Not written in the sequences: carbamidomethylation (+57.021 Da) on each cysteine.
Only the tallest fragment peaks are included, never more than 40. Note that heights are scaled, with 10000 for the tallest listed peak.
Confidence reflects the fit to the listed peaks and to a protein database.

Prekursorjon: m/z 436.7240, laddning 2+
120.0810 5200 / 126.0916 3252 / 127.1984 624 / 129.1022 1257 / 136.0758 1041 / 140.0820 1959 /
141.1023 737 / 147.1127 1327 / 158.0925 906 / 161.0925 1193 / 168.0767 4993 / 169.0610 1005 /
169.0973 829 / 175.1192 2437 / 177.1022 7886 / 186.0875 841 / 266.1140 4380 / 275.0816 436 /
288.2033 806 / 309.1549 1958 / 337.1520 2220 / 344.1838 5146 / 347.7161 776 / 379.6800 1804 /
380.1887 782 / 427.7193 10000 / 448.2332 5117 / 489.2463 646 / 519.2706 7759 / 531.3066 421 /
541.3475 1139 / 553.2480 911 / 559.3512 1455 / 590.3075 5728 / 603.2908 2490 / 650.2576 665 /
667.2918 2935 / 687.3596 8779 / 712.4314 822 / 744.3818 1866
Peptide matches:
1. QGPAACIR: firm, 99%
Modified residues: only the fixed ones
Formula: C35H61N13O11S
Explained intensity: 61%
Observed mass: 871.433 Da
Order not shown by the fragments: none
Annotated peaks:
mz,ion
427.7193,parent-H2O^2+
687.3596,y_6
519.2706,y_4
590.3075,y_5
344.1838,y_6^2+
448.2332,y_3
168.0767,b_2-H2O
266.1140,b_3-NH3
175.1192,y_1
337.1520,b_4-NH3
744.3818,y_7
169.0610,b_2-NH3
158.0925,a_2
186.0875,b_2
169.0973,int PA
288.2033,y_2
141.1023,int PA-CO

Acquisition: Enzymatic digestion was performed using trypsin. For these spectra the fragmentation method was HCD.